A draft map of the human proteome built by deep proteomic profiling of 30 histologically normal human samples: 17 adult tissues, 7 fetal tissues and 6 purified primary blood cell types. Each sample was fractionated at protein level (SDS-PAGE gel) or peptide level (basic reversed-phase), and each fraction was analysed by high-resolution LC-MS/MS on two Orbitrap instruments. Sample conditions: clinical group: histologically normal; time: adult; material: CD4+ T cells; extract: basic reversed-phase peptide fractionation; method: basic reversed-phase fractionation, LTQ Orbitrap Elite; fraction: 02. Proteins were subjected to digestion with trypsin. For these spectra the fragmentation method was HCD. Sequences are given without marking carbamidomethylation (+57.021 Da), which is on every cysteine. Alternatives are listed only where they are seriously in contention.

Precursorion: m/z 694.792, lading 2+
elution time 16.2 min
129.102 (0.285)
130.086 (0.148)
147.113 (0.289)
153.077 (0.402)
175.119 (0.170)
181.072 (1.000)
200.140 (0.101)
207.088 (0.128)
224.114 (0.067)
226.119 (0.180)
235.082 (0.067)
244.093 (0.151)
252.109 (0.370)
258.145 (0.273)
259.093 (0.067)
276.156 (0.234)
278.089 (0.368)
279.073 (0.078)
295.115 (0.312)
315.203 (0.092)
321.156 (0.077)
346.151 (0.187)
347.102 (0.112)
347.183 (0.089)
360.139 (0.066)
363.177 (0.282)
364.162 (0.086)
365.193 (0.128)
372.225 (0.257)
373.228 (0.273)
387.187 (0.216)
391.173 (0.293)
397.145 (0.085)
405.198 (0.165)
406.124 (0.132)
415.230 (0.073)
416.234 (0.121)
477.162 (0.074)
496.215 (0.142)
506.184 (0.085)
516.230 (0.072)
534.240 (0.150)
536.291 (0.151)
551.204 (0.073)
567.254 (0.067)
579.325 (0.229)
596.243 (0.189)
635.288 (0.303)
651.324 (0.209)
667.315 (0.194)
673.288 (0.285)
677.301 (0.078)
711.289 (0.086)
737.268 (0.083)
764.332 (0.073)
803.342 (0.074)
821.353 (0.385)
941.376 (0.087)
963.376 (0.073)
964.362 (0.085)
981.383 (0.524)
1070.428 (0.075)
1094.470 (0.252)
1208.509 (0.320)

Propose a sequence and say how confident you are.
[+43.0058]-HNLCGETEEEK
Conf.: 0.99

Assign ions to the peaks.
y1-H2O 129.102 | y1-NH3 130.086 | y1 147.113 | a1 153.077 | b1 181.072 | y2-H2O 258.145 | internal EE 259.093 | y2 276.156 | b2-NH3 278.089 | b2 295.115 | internal CGE 347.102 | internal ETE 360.139 | y3-H2O 387.187 | b3-NH3 391.173 | y3 405.198 | y4-H2O 516.230 | y4 534.240 | b4-NH3 551.204 | y10-NH3++ 596.243 | y5 635.288 | b6-NH3 737.268 | y6 764.332 | y7-H2O 803.342 | y7 821.353 | y8-H2O 963.376 | y8-NH3 964.362 | y8 981.383 | y9 1094.470 | y10 1208.509

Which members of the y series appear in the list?
y1, y2, y3, y4, y5, y6, y7, y8, y9 and y10.

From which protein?
Glutathione S-transferase Mu 4 (GSTM4, Q03013), residues 84 to 94 (not unique: other genes encoding it, 2).